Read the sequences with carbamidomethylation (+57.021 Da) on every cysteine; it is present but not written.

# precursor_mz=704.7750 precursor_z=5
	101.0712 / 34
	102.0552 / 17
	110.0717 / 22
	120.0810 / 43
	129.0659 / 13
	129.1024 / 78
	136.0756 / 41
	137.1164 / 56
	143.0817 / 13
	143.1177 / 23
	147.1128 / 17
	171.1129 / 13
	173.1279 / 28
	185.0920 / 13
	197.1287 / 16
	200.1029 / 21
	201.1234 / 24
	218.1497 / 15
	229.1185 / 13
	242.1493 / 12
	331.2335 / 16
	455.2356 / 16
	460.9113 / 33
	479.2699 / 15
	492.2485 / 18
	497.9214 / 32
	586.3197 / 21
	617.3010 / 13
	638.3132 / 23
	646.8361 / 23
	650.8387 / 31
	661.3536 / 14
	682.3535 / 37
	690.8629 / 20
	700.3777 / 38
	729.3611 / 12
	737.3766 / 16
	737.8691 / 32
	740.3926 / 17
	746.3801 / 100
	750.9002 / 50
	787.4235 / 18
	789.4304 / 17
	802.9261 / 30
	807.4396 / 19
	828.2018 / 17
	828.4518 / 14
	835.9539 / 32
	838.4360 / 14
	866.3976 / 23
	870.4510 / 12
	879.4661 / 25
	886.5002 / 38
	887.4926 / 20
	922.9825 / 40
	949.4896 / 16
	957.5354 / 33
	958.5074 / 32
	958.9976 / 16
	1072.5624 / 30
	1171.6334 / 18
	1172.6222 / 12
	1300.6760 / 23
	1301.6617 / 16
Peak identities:
147.1128	y1 +K
218.1497	y2 +A
331.2335	y3 +L
661.3536	y6 +SQD
886.5002	y8 +PK
957.5354	y9 +A
479.2699	y9++
1072.5624	y10 +D
1171.6334	y11 +V
586.3197	y11++
1300.6760	y12 +E
650.8387	y12++
700.3777	y13++ +V
750.9002	y14++ +T
807.4396	y15++ +L
835.9539	y16++ +G
879.4661	y17++ +S
922.9825	y18++ +S
958.5074	y19++ +A
866.3976	b7
646.8361	b11++
682.3535	b12++ +A
455.2356	b12+++
746.3801	b13++ +Q
497.9214	b13+++
802.9261	b14++ +I
838.4360	b15++ +A
129.1024	y1-H2O
201.1234	y2-NH3
870.4510	y17-H2O++
949.4896	y19-H2O++
638.3132	b11-NH3++
737.3766	b13-H2O++
737.8691	b13-NH3++
143.1177	int(GL-CO)
171.1129	int(GL)
200.1029	int(QA)
229.1185	int(EV)
242.1493	int(LQ)
101.0712	imm(Q)
102.0552	imm(E)
110.0717	imm(H)
Putative peptide: KNHEEEVKGLQAQIASSGLTVEVDAPKSQDLAK, probability 99%
Elemental formula: C150H251N43O54
Precursor mass error: +4.8 ppm
Share of listed intensity explained: 71%
Backbone bonds with an ion: 20 of 32
From protein: Keratin, type I cytoskeletal 18 (KRT18, P05783)
Protein positions: 215-247
Organism: Homo sapiens
Precursor neutral mass: 3518.839 Da
Order taken from the database: K1-V7, K8-Q11, P26-K27, S28-D30

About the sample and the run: The sample was taken from Homo sapiens. Experimental condition: strain: MCF-7; material: cell lysate; method: SILAC, Q Exactive; silac pair: MCF-7 vs MCF-7 control. Peptides were generated by digestion with trypsin. Ion dissociation was performed by HCD.